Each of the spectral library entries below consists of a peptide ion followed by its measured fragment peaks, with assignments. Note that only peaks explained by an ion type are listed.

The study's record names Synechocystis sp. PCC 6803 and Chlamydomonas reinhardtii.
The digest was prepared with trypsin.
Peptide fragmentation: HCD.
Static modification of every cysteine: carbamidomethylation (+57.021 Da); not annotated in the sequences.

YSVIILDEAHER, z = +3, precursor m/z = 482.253
136.075 100 imm Y
159.112 6 int(SV-CO)
175.119 9 y1
185.164 11 int(VI-CO)
187.107 5 int(SV)
199.180 14 int(II-CO)
213.159 5 int(VI)
223.107 12 a2
227.175 7 int(II)
233.092 5 b2-H2O
251.103 6 b2
300.191 6 int(SVI)
304.162 3 y2
332.160 5 b3-H2O
435.210 7 y7 2+
441.220 3 y3
491.753 3 y8 2+
512.255 8 y4
548.288 3 y9 2+
641.298 13 y5
756.325 31 y6
869.408 35 y7
982.491 19 y8
1095.573 4 y9
Probability correct: 99%

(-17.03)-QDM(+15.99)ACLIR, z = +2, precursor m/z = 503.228
175.118 85 y1
288.203 62 y2
374.100 100 b3
401.286 79 y3
471.229 69 precursor-CH4SO 2+
561.315 75 y4
632.351 93 y5
Probability correct: 99%